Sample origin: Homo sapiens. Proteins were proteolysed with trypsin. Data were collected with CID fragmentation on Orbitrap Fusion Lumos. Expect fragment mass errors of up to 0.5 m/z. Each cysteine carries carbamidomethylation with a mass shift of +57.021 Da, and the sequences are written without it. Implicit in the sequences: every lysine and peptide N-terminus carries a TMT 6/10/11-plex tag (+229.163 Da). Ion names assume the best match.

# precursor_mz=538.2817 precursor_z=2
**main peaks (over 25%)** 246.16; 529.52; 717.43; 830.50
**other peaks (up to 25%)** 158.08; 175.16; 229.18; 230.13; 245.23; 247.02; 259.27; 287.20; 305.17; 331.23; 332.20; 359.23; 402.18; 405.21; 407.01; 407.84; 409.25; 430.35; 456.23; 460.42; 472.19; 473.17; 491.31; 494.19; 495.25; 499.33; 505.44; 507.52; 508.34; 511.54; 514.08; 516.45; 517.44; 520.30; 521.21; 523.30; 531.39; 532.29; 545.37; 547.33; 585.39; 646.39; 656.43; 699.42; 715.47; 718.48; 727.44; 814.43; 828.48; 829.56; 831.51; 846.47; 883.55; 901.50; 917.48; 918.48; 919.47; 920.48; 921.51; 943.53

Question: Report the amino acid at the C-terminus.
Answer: Arginine, R.

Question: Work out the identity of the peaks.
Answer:
175.16 y1 +R
246.16 y2 +A
717.43 y7
359.23 b1 +E
547.33 b3 +TS
830.50 b6 +PAD
901.50 b7 +A
229.18 y2-NH3
331.23 a1
529.52 p-H2O²⁺
718.48 y7 M+1
831.51 b6 M+1

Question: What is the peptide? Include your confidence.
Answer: ETSPADAR - 0.90; alternatively EPEAASSR - 0.05

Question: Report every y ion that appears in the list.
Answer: y1, y2 and y7.